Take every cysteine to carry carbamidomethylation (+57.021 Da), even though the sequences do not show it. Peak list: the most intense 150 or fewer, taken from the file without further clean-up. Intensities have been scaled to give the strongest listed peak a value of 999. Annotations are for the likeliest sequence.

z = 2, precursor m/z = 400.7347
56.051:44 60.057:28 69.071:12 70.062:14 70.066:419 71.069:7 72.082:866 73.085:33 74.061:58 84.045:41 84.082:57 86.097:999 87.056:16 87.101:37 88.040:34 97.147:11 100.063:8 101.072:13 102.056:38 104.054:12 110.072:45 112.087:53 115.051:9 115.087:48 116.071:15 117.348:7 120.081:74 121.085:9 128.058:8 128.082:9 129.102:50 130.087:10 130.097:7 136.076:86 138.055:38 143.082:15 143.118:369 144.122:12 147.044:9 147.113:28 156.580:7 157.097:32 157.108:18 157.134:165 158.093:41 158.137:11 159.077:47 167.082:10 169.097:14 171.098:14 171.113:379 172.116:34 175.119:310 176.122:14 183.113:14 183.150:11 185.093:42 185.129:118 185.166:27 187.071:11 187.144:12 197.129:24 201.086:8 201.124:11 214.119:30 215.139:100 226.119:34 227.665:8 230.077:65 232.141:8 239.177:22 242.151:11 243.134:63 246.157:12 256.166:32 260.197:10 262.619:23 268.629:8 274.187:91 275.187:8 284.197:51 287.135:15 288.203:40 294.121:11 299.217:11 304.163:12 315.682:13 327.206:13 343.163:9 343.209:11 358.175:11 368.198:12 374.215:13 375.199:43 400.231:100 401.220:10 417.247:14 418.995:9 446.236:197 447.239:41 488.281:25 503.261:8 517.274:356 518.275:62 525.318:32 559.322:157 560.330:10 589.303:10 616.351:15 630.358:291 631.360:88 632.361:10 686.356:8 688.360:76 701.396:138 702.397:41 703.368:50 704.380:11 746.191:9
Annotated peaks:
- 175.119: y1+
- 304.163: y2+
- 375.199: y3+
- 446.236: y4+
- 517.274: y5+
- 630.358: y6+
- 315.682: y6++
- 701.396: y7+
- 171.113: b2+
- 284.197: b3+
- 157.108: y1-H2O+
- 158.093: y1-NH3+
- 287.135: y2-NH3+
- 358.175: y3-NH3+
- 143.118: a2+
- 115.087: internal-AA-CO
- 143.082: internal-AA
- 157.134: internal-AL-CO
- 185.129: internal-AL
- 201.086: internal-AE
- 214.119: internal-AAA
- 256.166: internal-ALA
- 343.163: internal-AAAE
- 72.082: immonium V
- 84.045: immonium E-H2O
- 86.097: immonium L/I
- 102.056: immonium E
- 112.087: immonium R-NH3
- 73.085: immonium V isotope
- 87.101: immonium L/I isotope
- 144.122: a2+ isotope
- 158.137: internal-AL-CO isotope
- 172.116: b2+ isotope
- 176.122: y1+ isotope
- 447.239: y4+ isotope
- 518.275: y5+ isotope
- 631.360: y6+ isotope
- 632.361: y6+ 2nd isotope
- 702.397: y7+ isotope
Peptide call: VALAAAER
Assignment confidence: 99%
Modifications: none
Formula: C34H61N11O11
Calculated monoisotopic mass: 799.4552 Da
Mass error: -0.4 ppm
Explained intensity: 67%
Bond coverage: 7 of 7
Protein's organism: Paracoccus denitrificans
Measured neutral mass: 799.455 Da

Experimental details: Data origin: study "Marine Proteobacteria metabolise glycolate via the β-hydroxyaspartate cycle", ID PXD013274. organism=Paracoccus denitrificans PD1222. Conditions of this sample: strain: PD1222; material: cells; time: mid-exponential phase; extract: SDS lysate, tryptic peptides (SP3). Digestion protease: trypsin. The instrument was Q Exactive.